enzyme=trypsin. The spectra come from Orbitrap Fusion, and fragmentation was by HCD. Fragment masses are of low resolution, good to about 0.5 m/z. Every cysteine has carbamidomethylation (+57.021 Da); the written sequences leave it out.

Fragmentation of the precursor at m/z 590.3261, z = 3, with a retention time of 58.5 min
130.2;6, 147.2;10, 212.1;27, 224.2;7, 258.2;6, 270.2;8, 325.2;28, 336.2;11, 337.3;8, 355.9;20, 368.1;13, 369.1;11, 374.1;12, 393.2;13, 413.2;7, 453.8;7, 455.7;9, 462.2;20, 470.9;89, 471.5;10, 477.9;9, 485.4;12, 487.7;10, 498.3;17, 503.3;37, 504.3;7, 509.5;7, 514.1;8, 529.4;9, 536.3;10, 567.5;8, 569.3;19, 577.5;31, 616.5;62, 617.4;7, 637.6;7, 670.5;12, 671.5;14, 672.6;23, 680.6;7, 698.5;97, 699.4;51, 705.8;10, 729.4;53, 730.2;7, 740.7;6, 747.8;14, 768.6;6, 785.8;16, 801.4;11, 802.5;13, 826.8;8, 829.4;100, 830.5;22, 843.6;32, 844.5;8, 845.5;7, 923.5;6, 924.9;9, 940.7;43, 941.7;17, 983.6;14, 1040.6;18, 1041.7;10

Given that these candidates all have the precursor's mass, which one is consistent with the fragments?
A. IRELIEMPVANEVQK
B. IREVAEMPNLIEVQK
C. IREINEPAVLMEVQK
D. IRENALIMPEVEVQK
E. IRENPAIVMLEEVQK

Option B.

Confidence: 99%
Matched peaks:
- 147.2: y1 +K
- 503.3: y4 +EVQ
- 616.5: y5 +I
- 729.4: y6 +L
- 843.6: y7 +N
- 940.7: y8 +P
- 470.9: y8 2+
- 536.3: y9 2+ +M
- 270.2: b2 +IR
- 498.3: b4 +EV
- 569.3: b5 +A
- 829.4: b7 +EM
- 1040.6: b9 +PN
- 577.5: b10 2+ +L
- 130.2: y1-NH3
- 258.2: y2-NH3
- 485.4: y4-H2O
- 680.6: b6-H2O
- 670.5: a6
- 698.5: b6 or b12 2+
- 504.3: y4 M+1
- 617.4: y5 M+1
- 830.5: b7 M+1
- 844.5: y7 M+1
- 941.7: y8 M+1
- 1041.7: b9 M+1